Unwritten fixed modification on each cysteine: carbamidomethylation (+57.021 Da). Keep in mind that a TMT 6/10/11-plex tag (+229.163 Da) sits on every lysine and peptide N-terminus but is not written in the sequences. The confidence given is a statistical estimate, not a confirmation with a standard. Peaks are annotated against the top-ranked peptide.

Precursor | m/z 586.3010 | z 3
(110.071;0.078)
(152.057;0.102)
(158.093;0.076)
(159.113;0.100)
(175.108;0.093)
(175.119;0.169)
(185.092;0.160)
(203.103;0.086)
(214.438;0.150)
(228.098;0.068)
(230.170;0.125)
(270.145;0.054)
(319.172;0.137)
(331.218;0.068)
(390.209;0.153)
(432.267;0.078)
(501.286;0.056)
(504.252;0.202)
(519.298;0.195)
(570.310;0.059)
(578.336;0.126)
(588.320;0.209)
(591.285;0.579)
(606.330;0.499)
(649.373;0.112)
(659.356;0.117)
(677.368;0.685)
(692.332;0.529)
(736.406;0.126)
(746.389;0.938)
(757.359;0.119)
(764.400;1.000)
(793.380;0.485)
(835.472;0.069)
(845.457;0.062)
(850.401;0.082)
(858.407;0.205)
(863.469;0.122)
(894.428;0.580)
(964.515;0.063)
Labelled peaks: 175.119 [y1 +R], 319.172 [y3 +SG], 390.209 [y4 +A], 504.252 [y5 +N], 591.285 [y6 +S], 692.332 [y7 +T], 793.380 [y8 +T], 894.428 [y9 +T], 331.218 [b1 +T], 432.267 [b2 +T], 519.298 [b3 +S], 606.330 [b4 +S], 677.368 [b5 +A], 764.400 [b6 +S], 863.469 [b7 +V], 964.515 [b8 +T], 158.093 [y1-NH3], 501.286 [b3-H2O], 588.320 [b4-H2O], 659.356 [b5-H2O], 746.389 [b6-H2O], 845.457 [b7-H2O], 578.336 [a4], 649.373 [a5], 736.406 [a6], 835.472 [a7], 175.108 [internal TT-CO], 185.092 [internal TT-H2O], 203.103 [internal TT], 230.170 [whole tag]
Putative peptide: TTSSASVTTTSNASGR
Confidence: 99%
Alternative assignments: none
Calculated monoisotopic mass: 1755.8802 Da
Precursor mass error: +0.6 ppm
Bonds covered: 14 of 15
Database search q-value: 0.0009
Protein's organism: Homo sapiens
Precursor neutral mass: 1755.881 Da

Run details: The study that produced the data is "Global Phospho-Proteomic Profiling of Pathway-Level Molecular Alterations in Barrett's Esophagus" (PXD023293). Source organism: Homo sapiens. Experimental condition: material: esophageal biopsy; multiplexed: Barrett's esophagus, paired adjacent normal and non-Barrett's control biopsies. The sample was digested using trypsin. Instrument = Q Exactive HF-X. Fragment m/z values are singly charged equivalents where a charge could be assigned, and as recorded otherwise.